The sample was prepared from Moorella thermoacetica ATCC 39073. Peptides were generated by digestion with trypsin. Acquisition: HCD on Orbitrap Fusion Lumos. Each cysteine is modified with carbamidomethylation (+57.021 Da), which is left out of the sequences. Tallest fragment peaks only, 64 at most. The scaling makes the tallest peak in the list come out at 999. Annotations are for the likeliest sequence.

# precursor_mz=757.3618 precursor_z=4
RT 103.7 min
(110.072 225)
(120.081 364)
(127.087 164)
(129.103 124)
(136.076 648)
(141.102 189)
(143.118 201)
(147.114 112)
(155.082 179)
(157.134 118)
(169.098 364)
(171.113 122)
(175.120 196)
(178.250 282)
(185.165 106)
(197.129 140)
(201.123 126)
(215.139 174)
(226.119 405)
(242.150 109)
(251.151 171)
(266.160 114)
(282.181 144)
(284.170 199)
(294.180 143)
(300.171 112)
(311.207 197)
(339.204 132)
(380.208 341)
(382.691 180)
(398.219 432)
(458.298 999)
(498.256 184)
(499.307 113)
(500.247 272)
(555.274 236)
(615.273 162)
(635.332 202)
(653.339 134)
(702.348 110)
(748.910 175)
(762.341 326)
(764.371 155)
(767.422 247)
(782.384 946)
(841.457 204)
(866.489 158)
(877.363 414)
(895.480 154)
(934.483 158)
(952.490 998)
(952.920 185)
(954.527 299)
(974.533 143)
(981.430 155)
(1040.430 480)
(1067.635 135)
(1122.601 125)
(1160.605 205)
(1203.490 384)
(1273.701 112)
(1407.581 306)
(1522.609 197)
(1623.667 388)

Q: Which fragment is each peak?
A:
ion	m/z
y1	147.114
y2	284.170
y4	500.247
y5	615.273
y6	762.341
y7	877.363
y8	1040.430
y9	1203.490
y11	1407.581
y12	1522.609
y13	1623.667
y16^2+	952.920
y17^2+	981.430
b2	251.151
b3	398.219
b6	653.339
b7	782.384
b9	952.490
b11	1122.601
y1-18	129.103
y2-18	266.160
b3-18	380.208
b6-18	635.332
b7-18	764.371
b7-18^2+	382.691
b9-18	934.483
internal PG-28	127.087
internal PA-28	141.102
internal LG-28	143.118
internal PG	155.082
internal PA	169.098
internal LG	171.113
internal IT-18	197.129
internal IT	215.139
internal GPA	226.119
internal PAI	282.181
internal IGPA	339.204
internal PGTEL	498.256
internal PGTELG	555.274
immonium H	110.072
immonium F	120.081
immonium Y	136.076

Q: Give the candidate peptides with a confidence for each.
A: HLFPGTELGIGPAITDGFYYDFDSEHK
Assignment confidence: secure
Not ruled out: none close

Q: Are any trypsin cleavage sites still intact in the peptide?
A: There are none.